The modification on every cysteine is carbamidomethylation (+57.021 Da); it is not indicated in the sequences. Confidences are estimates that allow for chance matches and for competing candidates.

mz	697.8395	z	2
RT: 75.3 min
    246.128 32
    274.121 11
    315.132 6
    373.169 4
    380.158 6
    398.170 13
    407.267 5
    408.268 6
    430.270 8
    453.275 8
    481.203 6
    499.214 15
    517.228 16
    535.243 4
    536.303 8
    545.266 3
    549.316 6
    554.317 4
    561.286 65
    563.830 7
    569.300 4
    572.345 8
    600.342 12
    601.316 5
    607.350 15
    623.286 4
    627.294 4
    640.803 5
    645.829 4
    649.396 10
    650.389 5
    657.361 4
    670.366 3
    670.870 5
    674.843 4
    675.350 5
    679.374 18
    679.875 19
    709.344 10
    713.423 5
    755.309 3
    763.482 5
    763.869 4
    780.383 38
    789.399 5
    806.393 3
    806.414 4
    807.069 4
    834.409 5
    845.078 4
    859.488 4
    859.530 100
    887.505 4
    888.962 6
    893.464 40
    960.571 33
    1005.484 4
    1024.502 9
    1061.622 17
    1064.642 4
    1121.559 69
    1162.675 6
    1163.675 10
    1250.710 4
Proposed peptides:
* CIPMLACNLFR 0.99
Mods: only the fixed ones; Precursor mass error: -1.7 ppm; Matched intensity: 36%; Bond coverage: 6 of 10; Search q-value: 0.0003; Observed mass: 1393.664 Da
Assigned peaks: 1121.559 y9, 561.286 y9^2, 893.464 y7, 780.383 y6, 246.128 a2, 274.121 b2, 709.344 y5, 1024.502 y8, 549.316 y4

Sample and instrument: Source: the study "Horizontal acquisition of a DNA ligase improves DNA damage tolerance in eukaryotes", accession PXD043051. Sample from Adineta vaga. Recorded for this sample: material: whole animal soluble protein extract. Proteins were subjected to digestion with trypsin. What were the spectra measured on? timsTOF Pro.